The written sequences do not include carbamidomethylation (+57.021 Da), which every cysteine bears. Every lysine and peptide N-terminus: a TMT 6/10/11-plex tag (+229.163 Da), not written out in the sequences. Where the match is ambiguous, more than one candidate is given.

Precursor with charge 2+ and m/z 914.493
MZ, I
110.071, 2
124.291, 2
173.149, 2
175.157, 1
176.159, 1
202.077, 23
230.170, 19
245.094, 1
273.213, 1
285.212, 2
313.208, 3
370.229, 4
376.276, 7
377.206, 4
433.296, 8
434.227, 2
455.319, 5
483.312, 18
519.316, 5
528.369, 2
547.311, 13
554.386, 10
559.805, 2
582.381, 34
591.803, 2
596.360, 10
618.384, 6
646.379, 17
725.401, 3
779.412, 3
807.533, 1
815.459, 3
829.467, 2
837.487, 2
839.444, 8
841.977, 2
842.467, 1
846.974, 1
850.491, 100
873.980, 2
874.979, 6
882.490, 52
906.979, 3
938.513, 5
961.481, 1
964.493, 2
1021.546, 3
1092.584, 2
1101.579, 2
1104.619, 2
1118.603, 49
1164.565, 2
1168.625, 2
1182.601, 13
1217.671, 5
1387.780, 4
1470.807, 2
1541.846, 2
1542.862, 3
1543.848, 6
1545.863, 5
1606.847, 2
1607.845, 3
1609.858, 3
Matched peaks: whole tag (230.170); b2-CH4SO (370.229); y1 (376.276); b1 (377.206); y2 (433.296); b2 (434.227); b3-CH4SO (483.312); a3 (519.316); b3 (547.311); y8-CH4SO²⁺ (559.805); b4-CH4SO (582.381); y8²⁺ (591.803); y3 (596.360); a4 (618.384); b4 (646.379); y4 (725.401); y5 (839.444); parent-CH4SO²⁺ (882.490); y6 (938.513); y7-CH4SO (1021.546); y8-CH4SO (1118.603); b9-CH4SO (1168.625); y8 (1182.601); y9-CH4SO (1217.671); y11-CH4SO (1387.780)
Ranking:
- M(+15.99)GLVPM(+15.99)VNEYGK (99%)
Molecular formula: C75[13C]8H136N16[15N]2O23S2 | Calculated monoisotopic mass: 1826.9676 Da | Intensity explained: 57% | Bond coverage: 10 of 11 | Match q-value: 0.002 | Measured neutral mass: 1826.971 Da | Order not fixed by the main ion series: P5-M6

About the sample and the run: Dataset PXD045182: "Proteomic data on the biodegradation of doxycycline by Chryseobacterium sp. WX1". The sample comes from Chryseobacterium sp. P567. The sample: strain: WX1; material: cells; time: 24 h; medium: doxycycline degradation medium. enzyme=trypsin. Which instrument and fragmentation? Orbitrap Exploris 480 and HCD.